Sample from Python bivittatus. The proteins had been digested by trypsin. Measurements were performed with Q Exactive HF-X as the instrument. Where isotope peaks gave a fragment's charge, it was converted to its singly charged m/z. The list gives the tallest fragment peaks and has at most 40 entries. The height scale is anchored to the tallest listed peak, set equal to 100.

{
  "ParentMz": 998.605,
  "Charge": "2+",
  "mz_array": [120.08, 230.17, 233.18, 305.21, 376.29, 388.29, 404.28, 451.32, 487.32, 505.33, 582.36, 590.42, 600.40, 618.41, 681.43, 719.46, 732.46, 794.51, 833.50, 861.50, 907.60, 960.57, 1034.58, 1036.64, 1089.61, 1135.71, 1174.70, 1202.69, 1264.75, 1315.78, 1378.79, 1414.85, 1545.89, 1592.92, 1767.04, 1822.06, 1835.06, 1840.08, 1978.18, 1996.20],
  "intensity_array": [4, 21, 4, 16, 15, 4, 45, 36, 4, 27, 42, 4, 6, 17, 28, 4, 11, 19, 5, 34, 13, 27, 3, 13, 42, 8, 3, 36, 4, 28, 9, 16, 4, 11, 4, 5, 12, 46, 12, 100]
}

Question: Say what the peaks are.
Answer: 305.21 is whole tag; 376.29 is a1+; 404.28 is b1+; 451.32 is y1+; 487.32 is b2-H2O+; 505.33 is b2+; 582.36 is y2+; 590.42 is a3+; 600.40 is b3-H2O+; 618.41 is b3+; 681.43 is y3+; 732.46 is b4+; 794.51 is y4+; 833.50 is a5+; 861.50 is b5+; 907.60 is y5+; 960.57 is b6+; 1036.64 is y6+; 1089.61 is b7+; 1135.71 is y7+; 1174.70 is a8+; 1202.69 is b8+; 1264.75 is y8+; 1315.78 is b9+; 1378.79 is y9+; 1414.85 is b10+; 1545.89 is b11+; 1592.92 is y11+; 1996.20 is parent+

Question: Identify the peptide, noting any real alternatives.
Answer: [TMTpro]-VTINEVELLVMK[TMTpro]
Confidence: 0.99

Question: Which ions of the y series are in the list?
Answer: y1, y2, y3, y4, y5, y6, y7, y8, y9 and y11.

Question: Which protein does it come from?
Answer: 26S proteasome non-ATPase regulatory subunit 13 (PSMD13, A0A9F2N8A4), residues 302 to 313.

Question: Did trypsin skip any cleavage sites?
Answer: Count: 0.